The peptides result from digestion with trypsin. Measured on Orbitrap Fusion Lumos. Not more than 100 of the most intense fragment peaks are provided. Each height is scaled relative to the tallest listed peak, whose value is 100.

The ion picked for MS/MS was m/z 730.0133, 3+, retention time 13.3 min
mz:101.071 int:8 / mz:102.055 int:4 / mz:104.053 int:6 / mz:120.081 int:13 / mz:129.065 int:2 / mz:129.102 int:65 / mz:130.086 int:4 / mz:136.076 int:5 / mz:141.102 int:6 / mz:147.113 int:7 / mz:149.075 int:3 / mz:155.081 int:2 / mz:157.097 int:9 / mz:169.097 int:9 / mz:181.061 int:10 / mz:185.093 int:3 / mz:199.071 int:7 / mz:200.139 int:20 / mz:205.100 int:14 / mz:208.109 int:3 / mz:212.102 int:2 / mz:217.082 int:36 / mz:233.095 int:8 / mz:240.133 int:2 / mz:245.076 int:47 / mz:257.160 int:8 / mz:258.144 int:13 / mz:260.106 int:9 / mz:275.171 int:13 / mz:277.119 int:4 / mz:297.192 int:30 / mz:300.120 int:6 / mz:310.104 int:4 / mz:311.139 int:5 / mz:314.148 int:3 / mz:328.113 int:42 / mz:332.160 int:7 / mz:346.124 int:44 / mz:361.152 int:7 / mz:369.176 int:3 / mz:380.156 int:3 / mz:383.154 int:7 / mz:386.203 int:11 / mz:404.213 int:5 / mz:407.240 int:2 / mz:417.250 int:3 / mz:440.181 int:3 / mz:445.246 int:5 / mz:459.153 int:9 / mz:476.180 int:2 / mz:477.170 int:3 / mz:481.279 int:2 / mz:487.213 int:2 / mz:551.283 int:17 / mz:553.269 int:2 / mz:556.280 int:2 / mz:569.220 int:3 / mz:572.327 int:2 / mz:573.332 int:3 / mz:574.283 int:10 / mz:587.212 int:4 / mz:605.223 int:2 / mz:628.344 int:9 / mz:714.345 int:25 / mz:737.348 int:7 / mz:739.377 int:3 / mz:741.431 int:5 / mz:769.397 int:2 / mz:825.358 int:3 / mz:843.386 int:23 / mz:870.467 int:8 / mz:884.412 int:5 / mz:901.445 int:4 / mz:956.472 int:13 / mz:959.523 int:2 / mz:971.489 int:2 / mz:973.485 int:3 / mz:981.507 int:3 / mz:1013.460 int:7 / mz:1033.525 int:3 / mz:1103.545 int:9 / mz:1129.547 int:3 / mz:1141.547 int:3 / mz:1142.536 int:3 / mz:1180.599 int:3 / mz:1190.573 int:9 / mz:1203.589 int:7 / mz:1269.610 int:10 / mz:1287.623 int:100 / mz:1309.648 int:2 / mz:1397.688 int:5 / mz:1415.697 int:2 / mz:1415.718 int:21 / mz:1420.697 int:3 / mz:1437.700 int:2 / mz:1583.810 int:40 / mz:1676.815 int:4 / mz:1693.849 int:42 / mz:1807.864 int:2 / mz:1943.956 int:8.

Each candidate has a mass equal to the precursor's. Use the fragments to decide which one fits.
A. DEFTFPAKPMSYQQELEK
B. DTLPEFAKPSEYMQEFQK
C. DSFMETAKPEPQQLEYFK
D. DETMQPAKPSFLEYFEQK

D fits best. Compare the matched b and y ions: 3 for A, 4 for B, 2 for C and 17 for D.

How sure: 99%
Annotated peaks: y1 +K 147.113, y2 +Q 275.171, y3 +E 404.213, y4 +F 551.283, y5 +Y 714.345, y6 +E 843.386, y7 +L 956.472, y8 +F 1103.545, y9 +S 1190.573, y10 +P 1287.623, y11 +K 1415.718, y13 +PA 1583.810, y16 +TMQ 1943.956, b2 +DE 245.076, b3 +T 346.124, b4 +M 477.170, b5 +Q 605.223, y1-H2O 129.102, y1-NH3 130.086, y2-H2O 257.160, y2-NH3 258.144, y3-H2O 386.203, y10-H2O 1269.610, y14-H2O 1693.849, b3-H2O 328.113, b4-H2O 459.153, b5-H2O 587.212, a2 217.082, internal PA-CO 141.102, internal PS-CO 157.097, internal PA 169.097, internal PS 185.093, internal AK 200.139, internal TM-CO 205.100, internal TM 233.095, internal MQ 260.106, internal FE 277.119, internal PAK 297.192, internal YF 311.139, internal PSF-H2O 314.148, internal PSF 332.160, internal TMQ 361.152, internal EYF 440.181, internal PSFL 445.246, internal PAKPS 481.279, internal FLEY 553.269, internal EYFE 569.220, internal PSFLE 574.283, internal PAKPSF 628.344, internal PSFLEY 737.348, imm. Q 101.071, imm. E 102.055, imm. M 104.053, imm. F 120.081, imm. Y 136.076